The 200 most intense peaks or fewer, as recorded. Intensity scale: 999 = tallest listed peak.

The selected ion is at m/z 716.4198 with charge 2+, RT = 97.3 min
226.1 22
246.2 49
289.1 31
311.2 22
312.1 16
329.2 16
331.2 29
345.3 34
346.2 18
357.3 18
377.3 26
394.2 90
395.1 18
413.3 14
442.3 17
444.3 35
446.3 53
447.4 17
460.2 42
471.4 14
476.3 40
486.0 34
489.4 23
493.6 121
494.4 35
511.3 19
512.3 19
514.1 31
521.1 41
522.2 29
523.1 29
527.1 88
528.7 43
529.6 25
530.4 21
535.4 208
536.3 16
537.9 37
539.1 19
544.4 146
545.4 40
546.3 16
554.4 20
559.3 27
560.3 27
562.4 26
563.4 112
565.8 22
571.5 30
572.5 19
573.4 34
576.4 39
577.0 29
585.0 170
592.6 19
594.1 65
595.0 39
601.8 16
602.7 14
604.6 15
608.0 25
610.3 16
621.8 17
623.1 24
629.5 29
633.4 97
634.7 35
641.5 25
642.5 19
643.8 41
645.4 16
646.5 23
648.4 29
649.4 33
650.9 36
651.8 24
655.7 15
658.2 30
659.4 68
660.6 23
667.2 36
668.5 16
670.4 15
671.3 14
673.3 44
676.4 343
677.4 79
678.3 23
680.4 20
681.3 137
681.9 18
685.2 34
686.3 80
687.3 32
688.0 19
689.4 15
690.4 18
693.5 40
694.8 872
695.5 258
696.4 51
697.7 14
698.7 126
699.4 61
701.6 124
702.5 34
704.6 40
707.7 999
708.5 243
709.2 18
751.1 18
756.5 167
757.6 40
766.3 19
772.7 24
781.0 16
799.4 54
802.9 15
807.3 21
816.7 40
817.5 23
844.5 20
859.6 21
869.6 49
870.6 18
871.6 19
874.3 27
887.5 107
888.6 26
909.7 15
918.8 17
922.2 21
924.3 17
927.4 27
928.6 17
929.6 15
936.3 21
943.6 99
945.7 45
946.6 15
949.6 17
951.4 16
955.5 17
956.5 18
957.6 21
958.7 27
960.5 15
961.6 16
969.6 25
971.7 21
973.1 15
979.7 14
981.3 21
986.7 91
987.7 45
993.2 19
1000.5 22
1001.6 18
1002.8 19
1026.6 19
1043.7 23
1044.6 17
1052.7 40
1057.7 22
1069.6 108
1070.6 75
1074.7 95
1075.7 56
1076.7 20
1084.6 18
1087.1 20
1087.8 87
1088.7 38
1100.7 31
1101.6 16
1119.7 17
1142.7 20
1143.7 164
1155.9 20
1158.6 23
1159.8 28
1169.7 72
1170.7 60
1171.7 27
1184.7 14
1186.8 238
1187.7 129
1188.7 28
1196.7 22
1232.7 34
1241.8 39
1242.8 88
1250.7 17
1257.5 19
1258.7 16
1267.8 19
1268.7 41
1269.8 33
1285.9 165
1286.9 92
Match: [+43.0058]-RLYSLPNVTVVK
Probability: 80%
Matched peaks: 246.2 y2, 345.3 y3, 446.3 y4, 447.4 y4 13C, 476.3 b3, 535.4 a4, 544.4 b9^2+, 563.4 b4, 641.5 y6-H2O, 648.4 a5, 676.4 b5, 677.4 b5 13C, 707.7 prec-H2O^2+, 756.5 y7, 757.6 y7 13C, 887.5 b7, 888.6 b7 13C, 969.6 b8-NH3, 986.7 b8, 987.7 b8 13C, 1069.6 b9-H2O, 1087.8 b9, 1088.7 b9 13C, 1169.7 b10-NH3, 1170.7 b10-NH3 13C, 1186.8 b10, 1187.7 b10 13C, 1285.9 b11, 1286.9 b11 13C

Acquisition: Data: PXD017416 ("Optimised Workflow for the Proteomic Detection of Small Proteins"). The origin of the sample is Bacillus subtilis subsp. subtilis str. 168. The proteins underwent trypsin digestion. Fragmentation used: CID. The fragment scans are low resolution (about ±0.5 m/z).